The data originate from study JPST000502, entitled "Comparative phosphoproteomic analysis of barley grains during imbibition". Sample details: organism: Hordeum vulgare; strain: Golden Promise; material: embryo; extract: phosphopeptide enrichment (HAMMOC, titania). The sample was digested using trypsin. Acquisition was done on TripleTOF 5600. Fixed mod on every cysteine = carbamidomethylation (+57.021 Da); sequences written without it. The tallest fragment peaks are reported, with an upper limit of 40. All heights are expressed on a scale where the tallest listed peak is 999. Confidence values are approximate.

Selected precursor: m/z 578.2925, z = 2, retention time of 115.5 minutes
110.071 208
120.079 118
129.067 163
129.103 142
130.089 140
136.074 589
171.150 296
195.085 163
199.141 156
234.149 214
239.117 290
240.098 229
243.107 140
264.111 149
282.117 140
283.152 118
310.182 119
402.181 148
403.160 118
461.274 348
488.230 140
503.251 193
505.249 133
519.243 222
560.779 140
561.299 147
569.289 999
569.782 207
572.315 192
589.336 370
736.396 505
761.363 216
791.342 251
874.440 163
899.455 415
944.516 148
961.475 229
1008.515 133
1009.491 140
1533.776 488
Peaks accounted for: 234.149 y2 | 461.274 y4 | 589.336 y5 | 736.396 y6 | 899.455 y7 | 1009.491 b8 | 129.103 y1-18 | 130.089 y1-17 | 572.315 y5-17 | 505.249 y8-18^2 | 239.117 b2-18 | 240.098 b2-17 | 402.181 b3-18 | 403.160 b3-17 | 791.342 b6-18 | 569.289 prec-18^2 | 569.782 prec-17^2 | 120.079 imm(F) | 136.074 imm(Y)
Shortlist:
* QQYFQNLSK [almost certain, 99%]
Modifications: none; Elemental formula: C52H78N14O16; Theoretical neutral mass: 1154.5720 Da; Explained intensity: 59%; Cleavages seen: 6 of 8; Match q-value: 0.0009